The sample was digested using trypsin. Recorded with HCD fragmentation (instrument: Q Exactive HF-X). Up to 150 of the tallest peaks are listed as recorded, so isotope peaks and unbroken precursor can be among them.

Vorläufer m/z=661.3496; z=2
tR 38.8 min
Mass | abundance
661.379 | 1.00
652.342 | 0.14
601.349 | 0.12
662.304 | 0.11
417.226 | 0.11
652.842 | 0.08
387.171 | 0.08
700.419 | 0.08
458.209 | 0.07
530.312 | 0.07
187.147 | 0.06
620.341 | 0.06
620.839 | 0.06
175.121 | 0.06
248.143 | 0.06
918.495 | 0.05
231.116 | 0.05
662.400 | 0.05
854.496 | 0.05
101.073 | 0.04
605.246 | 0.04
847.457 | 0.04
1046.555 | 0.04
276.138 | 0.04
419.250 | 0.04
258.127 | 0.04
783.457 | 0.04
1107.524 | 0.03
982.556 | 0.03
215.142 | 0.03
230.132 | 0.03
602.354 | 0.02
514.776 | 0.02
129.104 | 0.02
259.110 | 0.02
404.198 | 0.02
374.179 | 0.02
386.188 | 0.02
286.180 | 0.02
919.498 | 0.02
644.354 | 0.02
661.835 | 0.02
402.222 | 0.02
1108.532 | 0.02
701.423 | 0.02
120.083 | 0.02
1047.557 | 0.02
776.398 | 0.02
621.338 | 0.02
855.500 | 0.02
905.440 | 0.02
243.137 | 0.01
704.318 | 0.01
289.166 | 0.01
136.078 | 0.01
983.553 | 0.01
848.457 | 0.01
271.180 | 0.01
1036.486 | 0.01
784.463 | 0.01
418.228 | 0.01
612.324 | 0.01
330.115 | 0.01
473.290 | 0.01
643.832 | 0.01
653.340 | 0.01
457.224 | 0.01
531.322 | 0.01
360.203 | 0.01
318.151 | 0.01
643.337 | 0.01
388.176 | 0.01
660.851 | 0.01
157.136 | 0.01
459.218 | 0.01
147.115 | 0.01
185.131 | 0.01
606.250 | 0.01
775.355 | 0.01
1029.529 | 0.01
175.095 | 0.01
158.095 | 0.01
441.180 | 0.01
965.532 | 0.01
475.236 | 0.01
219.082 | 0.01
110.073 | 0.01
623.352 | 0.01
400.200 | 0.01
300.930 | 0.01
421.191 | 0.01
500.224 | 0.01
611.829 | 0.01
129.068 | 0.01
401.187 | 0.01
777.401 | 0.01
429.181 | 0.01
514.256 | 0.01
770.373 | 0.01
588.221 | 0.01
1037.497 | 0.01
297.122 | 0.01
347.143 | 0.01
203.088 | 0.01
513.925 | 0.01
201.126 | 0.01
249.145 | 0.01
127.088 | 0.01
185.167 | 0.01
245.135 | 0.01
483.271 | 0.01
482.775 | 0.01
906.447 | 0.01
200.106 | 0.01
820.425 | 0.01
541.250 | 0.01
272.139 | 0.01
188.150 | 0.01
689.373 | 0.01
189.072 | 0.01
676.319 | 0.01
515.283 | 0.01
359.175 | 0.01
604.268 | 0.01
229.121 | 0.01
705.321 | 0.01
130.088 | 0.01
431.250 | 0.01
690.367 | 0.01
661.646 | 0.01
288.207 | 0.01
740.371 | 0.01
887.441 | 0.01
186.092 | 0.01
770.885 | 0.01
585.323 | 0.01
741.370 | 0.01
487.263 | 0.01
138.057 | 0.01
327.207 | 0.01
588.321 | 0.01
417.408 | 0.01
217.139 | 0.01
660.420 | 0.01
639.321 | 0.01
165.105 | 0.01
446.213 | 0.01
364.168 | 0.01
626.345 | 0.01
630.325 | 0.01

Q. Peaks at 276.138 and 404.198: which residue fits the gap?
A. Difference 128.060, in line with glutamine (Q) (residue mass 128.059).

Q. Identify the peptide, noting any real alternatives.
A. QFQAM(ox)VAIGANR - almost certain

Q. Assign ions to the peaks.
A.
| m/z | ion |
|---|---|
| 652.342 | prec-H2O++ |
| 601.349 | y6 |
| 417.226 | y4 |
| 652.842 | prec-H2O++ iso1 |
| 387.171 | b3-NH3 |
| 700.419 | y7 |
| 458.209 | b4-NH3 |
| 530.312 | y5 |
| 175.121 | y1 |
| 248.143 | a2 |
| 918.495 | y9 |
| 854.496 | y9-CH4SO |
| 101.073 | a1 |
| 605.246 | b5-NH3 |
| 847.457 | y8 |
| 1046.555 | y10 |
| 276.138 | b2 |
| 258.127 | b2-H2O |
| 783.457 | y8-CH4SO |
| 982.556 | y10-CH4SO |
| 602.354 | y6 iso1 |
| 259.110 | b2-NH3 |
| 404.198 | b3 |
| 386.188 | b3-H2O |
| 919.498 | y9 iso1 |
| 701.423 | y7 iso1 |
| 120.083 | immonium F |
| 1047.557 | y10 iso1 |
| 855.500 | y9-CH4SO iso1 |
| 704.318 | b6-NH3 |
| 289.166 | y2 |
| 983.553 | y10-CH4SO iso1 |
| 848.457 | y8 iso1 |
| 784.463 | y8-CH4SO iso1 |
| 418.228 | y4 iso1 |
| 653.340 | prec-H2O++ iso2 |
| 457.224 | b4-H2O |
| 360.203 | y3 |
| 318.151 | int. AM(ox)V |
| 388.176 | b3-NH3 iso1 |
| 157.136 | int. AI-CO |
| 185.131 | int. AI |
| 606.250 | b5-NH3 iso1 |
| 775.355 | b7-NH3 |
| 1029.529 | y10-NH3 |
| 158.095 | y1-NH3 |
| 475.236 | b4 |
| 219.082 | int. AM(ox) |
| 400.200 | y4-NH3 |
| 129.068 | int. GA |
| 347.143 | int. QAM(ox) |
| 249.145 | a2 iso1 |
| 200.106 | int. QA |
| 272.139 | y2-NH3 |
| 604.268 | b5-H2O |
| 705.321 | b6-NH3 iso1 |
| 446.213 | int. QAM(ox)V |